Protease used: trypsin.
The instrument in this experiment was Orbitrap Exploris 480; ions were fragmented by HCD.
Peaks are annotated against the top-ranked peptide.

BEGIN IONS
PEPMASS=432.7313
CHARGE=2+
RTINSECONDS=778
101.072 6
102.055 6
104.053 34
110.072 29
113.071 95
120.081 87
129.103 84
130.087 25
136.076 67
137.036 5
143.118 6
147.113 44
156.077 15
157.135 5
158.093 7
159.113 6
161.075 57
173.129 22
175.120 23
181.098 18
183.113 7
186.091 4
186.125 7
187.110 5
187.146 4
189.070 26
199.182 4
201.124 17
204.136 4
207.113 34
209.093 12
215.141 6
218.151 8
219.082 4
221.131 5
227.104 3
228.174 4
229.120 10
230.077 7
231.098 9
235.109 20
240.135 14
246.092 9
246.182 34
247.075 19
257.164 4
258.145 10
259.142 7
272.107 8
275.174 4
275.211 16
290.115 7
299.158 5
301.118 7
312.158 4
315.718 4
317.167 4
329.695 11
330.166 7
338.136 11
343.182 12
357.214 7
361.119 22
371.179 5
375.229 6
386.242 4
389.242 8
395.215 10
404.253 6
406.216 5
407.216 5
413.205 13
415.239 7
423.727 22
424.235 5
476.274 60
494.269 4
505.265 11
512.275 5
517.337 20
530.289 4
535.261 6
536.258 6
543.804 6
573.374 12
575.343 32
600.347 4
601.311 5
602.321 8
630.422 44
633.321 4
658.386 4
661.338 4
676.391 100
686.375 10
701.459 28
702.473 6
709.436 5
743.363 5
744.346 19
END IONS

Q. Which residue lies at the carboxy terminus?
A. Lysine (K).

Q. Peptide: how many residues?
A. The peptide is 8 residues long.

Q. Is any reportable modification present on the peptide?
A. No.

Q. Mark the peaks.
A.
- y1, 147.113
- y2, 246.182
- y3, 375.229
- y4, 476.274
- y5, 575.343
- y6, 676.391
- b2, 189.070
- b3, 290.115
- y1-H2O, 129.103
- y1-NH3, 130.087
- y2-H2O, 228.174
- y3-H2O, 357.214
- y6-H2O, 658.386
- y6-H2O++, 329.695
- y7-H2O++, 395.215
- b3-H2O, 272.107
- b4-H2O, 371.179
- a2, 161.075
- prec-H2O++, 423.727
- VTE-H2O internal, 312.158
- VTE internal, 330.166
- imm E, 102.055
- imm M, 104.053

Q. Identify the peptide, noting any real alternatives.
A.
  GMTVTEVK: 0.99